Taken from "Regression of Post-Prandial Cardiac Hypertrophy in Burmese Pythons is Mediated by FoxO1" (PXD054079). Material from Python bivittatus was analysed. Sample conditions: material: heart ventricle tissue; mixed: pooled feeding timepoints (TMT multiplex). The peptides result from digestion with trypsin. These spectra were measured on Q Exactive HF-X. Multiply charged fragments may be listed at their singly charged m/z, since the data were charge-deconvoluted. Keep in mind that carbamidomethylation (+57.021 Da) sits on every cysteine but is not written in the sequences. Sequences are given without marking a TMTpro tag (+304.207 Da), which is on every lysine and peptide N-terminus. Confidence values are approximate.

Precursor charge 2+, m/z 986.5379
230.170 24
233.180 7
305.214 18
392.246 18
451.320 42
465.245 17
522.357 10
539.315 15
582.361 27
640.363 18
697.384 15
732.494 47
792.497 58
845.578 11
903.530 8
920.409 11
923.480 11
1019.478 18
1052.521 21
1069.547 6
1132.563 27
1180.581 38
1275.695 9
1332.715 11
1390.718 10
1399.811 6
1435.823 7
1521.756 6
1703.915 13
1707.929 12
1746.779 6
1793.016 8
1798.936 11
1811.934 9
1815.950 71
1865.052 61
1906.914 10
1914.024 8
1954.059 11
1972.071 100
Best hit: SFTGPEEQPIMK - 99%
Theoretical neutral mass: 1971.0632 Da | Explained intensity: 51% | Bonds covered: 9 of 11 | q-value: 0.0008 | Protein's organism: Python bivittatus | Observed mass: 1971.061 Da | Peptide ends: one end was not made by the enzyme
Fragment assignments: 305.214 = whole tag, 392.246 = b1, 451.320 = y1, 539.315 = b2, 582.361 = y2, 640.363 = b3, 697.384 = b4, 792.497 = y4, 903.530 = y5-17, 923.480 = b6, 1052.521 = b7, 1180.581 = b8, 1275.695 = y8, 1332.715 = y9, 1390.718 = b10, 1521.756 = b11, 1972.071 = precursor